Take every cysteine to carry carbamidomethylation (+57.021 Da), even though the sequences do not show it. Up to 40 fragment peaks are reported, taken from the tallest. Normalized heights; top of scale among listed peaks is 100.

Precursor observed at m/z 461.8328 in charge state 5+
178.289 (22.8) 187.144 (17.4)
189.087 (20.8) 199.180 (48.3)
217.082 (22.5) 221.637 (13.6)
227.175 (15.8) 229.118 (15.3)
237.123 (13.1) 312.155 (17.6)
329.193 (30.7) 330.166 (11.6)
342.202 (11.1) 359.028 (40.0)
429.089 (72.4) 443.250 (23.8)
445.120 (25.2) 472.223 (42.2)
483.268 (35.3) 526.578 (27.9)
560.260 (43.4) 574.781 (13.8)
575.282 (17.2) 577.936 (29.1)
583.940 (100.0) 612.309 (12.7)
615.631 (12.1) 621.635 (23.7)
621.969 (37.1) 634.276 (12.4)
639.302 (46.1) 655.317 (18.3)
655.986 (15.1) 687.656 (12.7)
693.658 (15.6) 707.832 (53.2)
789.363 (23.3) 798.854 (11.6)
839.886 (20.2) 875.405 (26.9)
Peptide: ILDTLATYHEQHRDEPGPGR
Probability correct: 99%
Modified residues: none | Molecular formula: C99H153N31O33 | Mass error: +1.3 ppm | Intensity explained: 72% | From protein: Selenocysteine-specific elongation factor (selB, P14081) | Residues: 423-442 | Precursor neutral mass: 2304.128 Da | Residues whose order the peaks leave open: Q11-D14, P16-G17, P18-R20
Ions assigned:
- DT-CO internal, 189.087
- a2, 199.180
- DT internal, 217.082
- b2, 227.175
- LD internal, 229.118
- LDT-H2O internal, 312.155
- y3, 329.193
- LDT internal, 330.166
- b3, 342.202
- b4, 443.250
- y12 3+, 472.223
- y5, 483.268
- y13 3+, 526.578
- y14 3+, 560.260
- y10 2+, 574.781
- y10 2+ 13C, 575.282
- y15 3+, 583.940
- y6, 612.309
- y16 3+, 621.635
- y16 3+ 13C, 621.969
- y11 2+, 639.302
- y17 3+, 655.317
- y18 3+, 693.658
- y12 2+, 707.832
- y13 2+, 789.363
- y14 2+, 839.886
- y15 2+, 875.405

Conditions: Material from Escherichia coli was analysed. Recorded for this sample: run type: fraction series; strain: K12; material: affinity pull-down eluate from cell lysate; genotype: SPA-tagged yacL; treatment: anti-FLAG pull-down, bait YacL; extract: sulfo-SDA crosslinked tryptic peptides, peptide size exclusion fraction; fraction: SEC fraction 08. The sample was digested using trypsin. Data were collected on Orbitrap Fusion Lumos.